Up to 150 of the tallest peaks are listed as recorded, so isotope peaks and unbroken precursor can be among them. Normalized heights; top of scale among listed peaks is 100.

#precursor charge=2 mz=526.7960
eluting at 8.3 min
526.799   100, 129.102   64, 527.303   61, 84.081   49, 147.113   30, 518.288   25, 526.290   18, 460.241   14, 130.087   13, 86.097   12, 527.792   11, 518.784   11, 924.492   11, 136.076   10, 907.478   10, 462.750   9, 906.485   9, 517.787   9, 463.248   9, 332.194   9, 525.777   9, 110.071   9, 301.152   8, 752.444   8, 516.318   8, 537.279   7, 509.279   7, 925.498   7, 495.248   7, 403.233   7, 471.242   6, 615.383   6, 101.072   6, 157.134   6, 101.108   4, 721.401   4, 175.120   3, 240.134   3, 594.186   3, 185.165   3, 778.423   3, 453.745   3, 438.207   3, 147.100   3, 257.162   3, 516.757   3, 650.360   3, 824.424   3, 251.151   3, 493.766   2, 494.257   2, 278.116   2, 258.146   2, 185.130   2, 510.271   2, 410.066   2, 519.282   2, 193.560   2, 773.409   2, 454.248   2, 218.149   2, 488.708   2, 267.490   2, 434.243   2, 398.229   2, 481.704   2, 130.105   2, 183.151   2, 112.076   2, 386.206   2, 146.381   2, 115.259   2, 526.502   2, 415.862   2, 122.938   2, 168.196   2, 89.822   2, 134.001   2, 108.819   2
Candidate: KGDHVLAGQK, 99%
PTMs: none
Formula: C45H77N15O14
Calculated monoisotopic mass: 1051.5774 Da
Mass error: +0.0 ppm
Share of listed intensity explained: 75%
Bonds covered: 9 of 9
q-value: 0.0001
Observed mass: 1051.577 Da
Fragment ions: immonium K-NH3 (84.08), immonium L/I (86.10), immonium Q (101.07), a1 (101.11), immonium H (110.07), y1-H2O (129.10), y1-NH3 (130.09), y1-H2O M+1 (130.11), y1 (147.11), int(LA-CO) (157.13), int(LA) (185.13), y2-H2O (257.16), y2-NH3 (258.15), b3 (301.15), y3 (332.19), y4-NH3 (386.21), y4 (403.23), y8²⁺ (434.24), b4 (438.21), b9²⁺ (453.75), b9²⁺ M+1 (454.25), y9²⁺ (462.75), y9²⁺ M+1 (463.25), y5 (516.32), parent-H2O²⁺ (517.79), parent-NH3²⁺ (518.29), parent²⁺ (526.80), parent²⁺ M+1 (527.30), b5 (537.28), y6 (615.38), b6 (650.36), b7 (721.40), y7 (752.44), b8 (778.42), b9 (906.49), y9 (924.49), y9 M+1 (925.50)

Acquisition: Digestion enzyme: trypsin.